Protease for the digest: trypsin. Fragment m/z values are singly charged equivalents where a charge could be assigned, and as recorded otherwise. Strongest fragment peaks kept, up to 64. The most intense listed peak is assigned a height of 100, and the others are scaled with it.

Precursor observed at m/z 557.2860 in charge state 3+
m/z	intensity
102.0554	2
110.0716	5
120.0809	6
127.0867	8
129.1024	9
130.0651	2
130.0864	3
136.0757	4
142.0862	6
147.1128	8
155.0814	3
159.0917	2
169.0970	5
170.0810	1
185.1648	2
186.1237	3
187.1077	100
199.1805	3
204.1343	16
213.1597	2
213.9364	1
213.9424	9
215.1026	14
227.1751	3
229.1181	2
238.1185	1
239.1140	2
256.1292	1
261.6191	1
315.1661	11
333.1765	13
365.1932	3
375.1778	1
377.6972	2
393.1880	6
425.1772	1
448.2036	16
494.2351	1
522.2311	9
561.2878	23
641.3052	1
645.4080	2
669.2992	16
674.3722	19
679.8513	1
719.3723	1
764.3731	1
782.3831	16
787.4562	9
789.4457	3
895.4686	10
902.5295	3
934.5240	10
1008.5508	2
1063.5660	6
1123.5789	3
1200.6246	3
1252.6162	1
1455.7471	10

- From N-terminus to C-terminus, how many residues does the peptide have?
  The peptide is 15 residues long.

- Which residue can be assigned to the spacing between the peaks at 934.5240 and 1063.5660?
  The gap equals 129.0420 and corresponds to glutamate (E), which has a residue mass of 129.0426.

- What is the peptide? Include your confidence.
  DVPGTHEFLLLDEGK
Confidence in the match: 0.99

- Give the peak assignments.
  102.06 -> E immonium, 110.07 -> H immonium, 120.08 -> F immonium, 127.09 -> PG-CO internal, 129.10 -> y1-H2O, 130.09 -> y1-NH3, 147.11 -> y1, 155.08 -> PG internal, 186.12 -> y2-H2O, 187.11 -> a2, 199.18 -> LL-CO internal, 204.13 -> y2, 215.10 -> b2, 227.18 -> LL internal, 229.12 -> LD internal, 238.12 -> PGT-H2O internal, 239.11 -> TH internal, 256.13 -> PGT internal, 315.17 -> y3-H2O, 333.18 -> y3, 393.19 -> PGTH internal, 425.18 -> GTHE internal, 448.20 -> y4, 522.23 -> PGTHE internal, 561.29 -> y5, 669.30 -> PGTHEF internal, 674.37 -> y6, 679.85 -> y12++, 719.37 -> y13-H2O++, 787.46 -> y7, 934.52 -> y8, 1063.57 -> y9, 1200.62 -> y10, 1455.75 -> y13

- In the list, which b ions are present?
  b2.